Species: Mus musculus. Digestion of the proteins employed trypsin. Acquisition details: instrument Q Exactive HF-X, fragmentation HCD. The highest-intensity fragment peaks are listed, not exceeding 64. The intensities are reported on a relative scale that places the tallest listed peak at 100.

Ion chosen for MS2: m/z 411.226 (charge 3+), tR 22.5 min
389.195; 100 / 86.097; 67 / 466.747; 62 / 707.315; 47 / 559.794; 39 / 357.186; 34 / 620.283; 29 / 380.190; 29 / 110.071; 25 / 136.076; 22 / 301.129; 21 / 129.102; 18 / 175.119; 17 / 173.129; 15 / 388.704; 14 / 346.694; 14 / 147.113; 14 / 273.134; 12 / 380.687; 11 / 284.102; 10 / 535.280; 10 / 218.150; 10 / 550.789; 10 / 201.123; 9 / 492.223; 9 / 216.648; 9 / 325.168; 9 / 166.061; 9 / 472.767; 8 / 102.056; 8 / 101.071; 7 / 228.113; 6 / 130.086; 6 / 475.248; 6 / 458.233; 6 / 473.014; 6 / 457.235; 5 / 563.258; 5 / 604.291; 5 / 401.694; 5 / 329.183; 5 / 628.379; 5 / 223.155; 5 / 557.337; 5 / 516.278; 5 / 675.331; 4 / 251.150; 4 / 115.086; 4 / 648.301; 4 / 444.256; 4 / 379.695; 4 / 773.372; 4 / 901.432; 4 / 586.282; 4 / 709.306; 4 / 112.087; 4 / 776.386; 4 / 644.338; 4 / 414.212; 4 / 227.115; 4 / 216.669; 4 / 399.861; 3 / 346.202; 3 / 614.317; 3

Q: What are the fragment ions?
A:
* 147.113 = y1+ +K
* 218.150 = y2+ +A
* 475.248 = y4+ +EQ
* 604.291 = y5+ +E
* 675.331 = y6+ +A
* 516.278 = y9++ +RLS
* 559.794 = y10++ +S
* 201.123 = b2+ +LS
* 557.337 = b5+ +RLS
* 628.379 = b6+ +A
* 129.102 = y1-H2O+
* 130.086 = y1-NH3+
* 329.183 = y3-NH3+
* 457.235 = y4-H2O+
* 586.282 = y5-H2O+
* 550.789 = y10-H2O++
* 173.129 = a2+
* 444.256 = int(SRLS)
* 86.097 = Imm-L/I
* 101.071 = Imm-Q
* 102.056 = Imm-E
* 112.087 = Imm-R-NH3

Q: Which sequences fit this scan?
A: LSRLSAEEQAK
Confidence in the match: confident, 98%
Other possibilities: none
Probable second peptide in the scan: ISGAGMER (2+), giving y1+ 175.119, y4+ 492.223, y5+ 563.258, y6+ 620.283, y7+ 707.315